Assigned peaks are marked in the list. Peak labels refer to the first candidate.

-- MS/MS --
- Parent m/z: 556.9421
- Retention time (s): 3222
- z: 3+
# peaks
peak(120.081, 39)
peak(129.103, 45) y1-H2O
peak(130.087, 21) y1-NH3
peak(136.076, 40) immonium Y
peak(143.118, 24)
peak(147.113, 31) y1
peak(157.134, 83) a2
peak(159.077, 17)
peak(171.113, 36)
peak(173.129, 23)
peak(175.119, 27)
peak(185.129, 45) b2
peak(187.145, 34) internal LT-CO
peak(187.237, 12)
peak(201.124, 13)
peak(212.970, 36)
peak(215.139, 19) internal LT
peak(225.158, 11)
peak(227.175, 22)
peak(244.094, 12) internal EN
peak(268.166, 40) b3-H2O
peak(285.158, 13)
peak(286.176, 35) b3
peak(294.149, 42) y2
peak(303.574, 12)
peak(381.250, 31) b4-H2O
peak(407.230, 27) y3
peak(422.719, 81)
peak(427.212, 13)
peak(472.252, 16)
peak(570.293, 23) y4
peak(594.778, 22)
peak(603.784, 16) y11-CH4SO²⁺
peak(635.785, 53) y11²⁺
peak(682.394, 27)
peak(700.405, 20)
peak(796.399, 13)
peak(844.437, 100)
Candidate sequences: {"ALTLPGSSENEYIM[Oxidation]K": "99%"}
Modified residues: oxidation on M14 | Precursor mass error: -1.9 ppm | Bonds covered: 7 of 14 | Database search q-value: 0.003 | From protein: Exportin-2 (CSE1L, A5D785) | Position in protein: 560-574 | Organism: Bos taurus

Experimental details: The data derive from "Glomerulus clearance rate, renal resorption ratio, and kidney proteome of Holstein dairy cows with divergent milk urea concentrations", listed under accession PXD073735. Sample organism: Bos taurus. Sample conditions: strain: German Holstein; material: kidney cortex and medulla; medium: total mixed ration, 15% crude protein. Protease: trypsin. Source instrument: Q Exactive HF.